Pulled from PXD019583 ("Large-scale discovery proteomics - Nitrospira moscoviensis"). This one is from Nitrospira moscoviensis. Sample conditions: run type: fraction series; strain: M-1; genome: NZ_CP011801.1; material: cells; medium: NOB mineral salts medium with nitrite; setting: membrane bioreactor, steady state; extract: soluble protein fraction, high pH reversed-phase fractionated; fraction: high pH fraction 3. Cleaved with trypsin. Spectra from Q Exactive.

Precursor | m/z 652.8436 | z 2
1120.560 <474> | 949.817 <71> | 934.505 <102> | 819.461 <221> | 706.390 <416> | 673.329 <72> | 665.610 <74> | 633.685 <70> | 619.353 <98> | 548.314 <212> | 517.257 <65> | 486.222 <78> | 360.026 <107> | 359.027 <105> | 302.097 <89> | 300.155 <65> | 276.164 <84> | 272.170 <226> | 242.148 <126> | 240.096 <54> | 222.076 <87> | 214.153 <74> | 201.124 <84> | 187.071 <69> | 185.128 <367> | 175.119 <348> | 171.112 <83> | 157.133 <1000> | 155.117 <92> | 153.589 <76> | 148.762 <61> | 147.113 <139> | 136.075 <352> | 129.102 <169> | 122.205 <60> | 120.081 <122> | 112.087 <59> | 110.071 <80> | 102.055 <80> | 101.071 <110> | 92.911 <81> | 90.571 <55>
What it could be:
* AIGEDLSAPYIR - firm, 99%
Modifications: none
Calculated mass: 1303.6772 Da
Intensity explained: 68%
Bonds covered: 8 of 11
Taxon: Nitrospira moscoviensis
Neutral mass: 1303.673 Da
Assignments: 102.055 immonium E, 112.087 immonium R-NH3, 136.075 immonium Y, 157.133 a2, 171.112 int(IG), 175.119 y1, 185.128 b2, 187.071 int(GE), 201.124 int(LS), 214.153 a3, 242.148 b3, 300.155 int(IGE), 302.097 int(GED), 486.222 b5, 548.314 y4, 619.353 y5, 706.390 y6, 819.461 y7, 934.505 y8, 1120.560 y10